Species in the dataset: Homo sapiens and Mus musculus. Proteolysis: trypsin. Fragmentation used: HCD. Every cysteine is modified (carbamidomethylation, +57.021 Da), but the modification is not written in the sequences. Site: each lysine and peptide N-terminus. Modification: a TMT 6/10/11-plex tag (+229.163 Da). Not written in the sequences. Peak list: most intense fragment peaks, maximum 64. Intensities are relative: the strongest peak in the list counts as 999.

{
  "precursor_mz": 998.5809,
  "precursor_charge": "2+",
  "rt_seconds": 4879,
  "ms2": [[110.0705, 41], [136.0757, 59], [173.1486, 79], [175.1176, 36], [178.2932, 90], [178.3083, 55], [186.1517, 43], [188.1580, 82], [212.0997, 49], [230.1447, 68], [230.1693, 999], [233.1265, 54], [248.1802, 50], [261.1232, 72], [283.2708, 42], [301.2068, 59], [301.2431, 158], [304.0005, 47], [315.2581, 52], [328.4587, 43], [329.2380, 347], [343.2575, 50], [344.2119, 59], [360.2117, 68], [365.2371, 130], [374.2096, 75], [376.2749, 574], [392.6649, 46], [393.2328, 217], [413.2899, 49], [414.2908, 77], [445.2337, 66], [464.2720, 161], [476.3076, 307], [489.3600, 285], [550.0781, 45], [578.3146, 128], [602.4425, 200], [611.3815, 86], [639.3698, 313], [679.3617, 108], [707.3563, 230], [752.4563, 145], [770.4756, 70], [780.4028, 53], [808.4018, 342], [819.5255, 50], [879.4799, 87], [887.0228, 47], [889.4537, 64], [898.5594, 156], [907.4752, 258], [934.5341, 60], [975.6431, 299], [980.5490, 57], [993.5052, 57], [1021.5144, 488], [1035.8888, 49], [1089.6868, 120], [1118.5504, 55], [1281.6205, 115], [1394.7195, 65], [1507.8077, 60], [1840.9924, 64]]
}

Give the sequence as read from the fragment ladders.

Given a precursor m/z of 998.5809 and a charge of 2+, the neutral mass equals 1995.147 Da.

y ladder, starting at 19.018 for water plus a proton, read from the C-terminus:
y1 376.2749: +357.2571 = K(+229.16)
y2 489.3600: +113.0851 = L/I
y3 602.4425: +113.0825 = L/I
y? 975.6431: +373.2006 = a gap (residues unknown)
y? 1089.6868: +114.0437 = N
Intact peptide (MH+) less the final y ion: 906.47 = a gap (residues unknown)

Reading from the N-terminal end, the b series starts at a proton (1.007):
b1 393.2328: +392.2255 = Y with the terminal +229.16
b2 464.2720: +71.0392 = A
b3 578.3146: +114.0426 = N
b4 707.3563: +129.0417 = E
b5 808.4018: +101.0455 = T
b6 907.4752: +99.0734 = V
b7 1021.5144: +114.0392 = N
b9 1281.6205: +260.1061 = a mass that would fit L/I + M(+15.99), or P + Y
b10 1394.7195: +113.0990 = L/I
b11 1507.8077: +113.0882 = L/I
From the final b ion to the full peptide (MH+, water subtracted): 470.34 = a mass that would fit K(+229.16) + L/I

Partial sequence: YANETVN[260.1061]LLLK. L = Leu or Ile.

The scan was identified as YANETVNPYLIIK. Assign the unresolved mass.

Gap 260.1061 -> PY (260.116)
Whole peptide: calculated 1995.145 Da, measured 1995.147.

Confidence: high, 99%
Marked peaks: [(136.0757, "imm Y"), (230.1693, "tag ion"), (233.1265, "internal PY-CO"), (261.1232, "internal PY"), (365.2371, "a1"), (374.2096, "internal PYL"), (376.2749, "y1"), (393.2328, "b1"), (464.2720, "b2"), (489.3600, "y2"), (578.3146, "b3"), (602.4425, "y3"), (679.3617, "a4"), (707.3563, "b4"), (808.4018, "b5"), (879.4799, "a6"), (889.4537, "b6-H2O"), (907.4752, "b6"), (975.6431, "y6"), (1021.5144, "b7"), (1089.6868, "y7"), (1281.6205, "b9"), (1394.7195, "b10"), (1507.8077, "b11")]